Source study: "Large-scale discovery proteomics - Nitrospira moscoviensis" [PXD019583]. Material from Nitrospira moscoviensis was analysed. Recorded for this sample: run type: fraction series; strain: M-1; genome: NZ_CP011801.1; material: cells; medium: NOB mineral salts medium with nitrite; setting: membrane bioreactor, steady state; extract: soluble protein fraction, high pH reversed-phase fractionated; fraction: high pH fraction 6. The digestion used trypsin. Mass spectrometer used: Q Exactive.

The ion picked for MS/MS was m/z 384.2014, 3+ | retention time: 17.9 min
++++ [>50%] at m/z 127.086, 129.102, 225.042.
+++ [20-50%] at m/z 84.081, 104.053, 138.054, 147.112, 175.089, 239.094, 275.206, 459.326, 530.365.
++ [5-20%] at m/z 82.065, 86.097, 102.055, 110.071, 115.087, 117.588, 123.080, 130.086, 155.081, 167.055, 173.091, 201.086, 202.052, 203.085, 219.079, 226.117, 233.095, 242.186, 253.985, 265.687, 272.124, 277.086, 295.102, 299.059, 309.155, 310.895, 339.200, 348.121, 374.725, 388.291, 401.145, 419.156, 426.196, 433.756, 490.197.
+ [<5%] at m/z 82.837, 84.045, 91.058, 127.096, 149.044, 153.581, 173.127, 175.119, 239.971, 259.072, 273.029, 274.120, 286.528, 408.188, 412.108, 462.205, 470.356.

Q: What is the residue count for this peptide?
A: The peptide has 11 residues.

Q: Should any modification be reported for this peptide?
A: Yes. Present: oxidation on M2.

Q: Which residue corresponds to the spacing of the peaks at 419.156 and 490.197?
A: With a residue mass of 71.037, alanine (A) matches the gap of 71.041.

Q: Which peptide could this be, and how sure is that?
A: AM(+15.99)EAAMAALKK
Assignment confidence: 95%
Also possible: AMEAAM(+15.99)AALKK (prob. 5%)

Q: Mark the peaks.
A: 129.102 y1-H2O; 104.053 immonium M; 84.081 immonium K-NH3; 530.365 y5; 147.112 y1; 275.206 y2; 459.326 y4; 130.086 y1-NH3; 86.097 immonium L/I; 388.291 y3; 155.081 b2-CH4SO; 426.196 b5-CH4SO; 219.079 b2; 348.121 b3; 401.145 b4-H2O; 272.124 int. EAA; 102.055 immonium E; 419.156 b4; 265.687 y5++; 490.197 b5; 84.045 immonium E-H2O; 274.120 int. AAM

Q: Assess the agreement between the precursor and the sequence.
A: Calculated m/z 384.2035 implies an error of -5.4 ppm.

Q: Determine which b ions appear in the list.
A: b2, b3, b4 and b5.